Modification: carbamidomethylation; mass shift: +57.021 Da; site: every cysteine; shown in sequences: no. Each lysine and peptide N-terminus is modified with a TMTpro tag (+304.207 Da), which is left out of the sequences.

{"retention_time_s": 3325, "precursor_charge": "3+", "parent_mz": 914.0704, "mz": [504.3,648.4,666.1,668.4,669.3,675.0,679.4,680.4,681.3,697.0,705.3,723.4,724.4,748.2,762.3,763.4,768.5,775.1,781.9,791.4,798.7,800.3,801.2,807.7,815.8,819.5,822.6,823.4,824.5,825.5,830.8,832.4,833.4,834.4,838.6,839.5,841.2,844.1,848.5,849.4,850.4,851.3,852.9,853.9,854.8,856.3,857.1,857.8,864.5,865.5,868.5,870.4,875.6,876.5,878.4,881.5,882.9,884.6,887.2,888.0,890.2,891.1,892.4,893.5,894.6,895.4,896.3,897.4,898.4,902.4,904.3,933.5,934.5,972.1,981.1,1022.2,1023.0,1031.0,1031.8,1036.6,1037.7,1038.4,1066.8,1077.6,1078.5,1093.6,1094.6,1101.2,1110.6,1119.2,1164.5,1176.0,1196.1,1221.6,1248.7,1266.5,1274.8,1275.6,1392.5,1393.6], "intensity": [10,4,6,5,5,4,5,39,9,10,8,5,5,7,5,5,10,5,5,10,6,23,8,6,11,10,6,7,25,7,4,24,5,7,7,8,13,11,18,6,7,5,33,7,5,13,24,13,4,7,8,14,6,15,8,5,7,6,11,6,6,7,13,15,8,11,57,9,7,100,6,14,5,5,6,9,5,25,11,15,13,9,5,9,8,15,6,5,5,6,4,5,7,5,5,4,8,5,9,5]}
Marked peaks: 504.3 y6; 648.4 y8 +GS; 705.3 y9 +G; 819.5 y11 +GG; 876.5 y12 +G; 933.5 y13 +G; 1077.6 y15 +GS; 1164.5 y16 +S; 1221.6 y17 +G; 668.4 y19^2 +GG; 697.0 y20^2 +G; 824.5 y23^2 +PGT; 852.9 y24^2 +G; 896.3 y25^2 +S; 1031.0 y28^2 +PDG; 680.4 b4; 892.4 b6 +PD; 1036.6 b8 +GS; 1093.6 b9 +G; 832.4 b17^2; 844.1 y24-H2O^2; 1022.2 y28-H2O^2; 895.4 b19-H2O^2; 681.3 b4 isotope; 934.5 y13 isotope; 1094.6 b9 isotope
Putative peptide: SCGAPDGSGPGTGGGGSGSGGGGGGSGGGSAR
Probability: 0.99
PTMs: only the fixed ones; Monoisotopic mass: 2739.1824 Da; From protein: Zinc finger protein 746 (ZNF746, Q6NUN9); Residues: 474-505; Taxon: Homo sapiens; Observed mass: 2739.189 Da

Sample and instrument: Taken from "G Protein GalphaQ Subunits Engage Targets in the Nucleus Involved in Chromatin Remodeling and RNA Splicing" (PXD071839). The sample originates from Homo sapiens. Experimental condition: strain: HEK293A; material: cells; extract: streptavidin pulldown of biotinylated proteins; multiplexed conditions: Galphaq(Q209L)-TurboID, Galphaq(wild type)-TurboID, TurboID-CaaX control. Proteolysis was carried out with trypsin. The spectra come from Orbitrap Fusion, and fragmentation was by CID. Expect fragment mass errors of up to 0.5 m/z.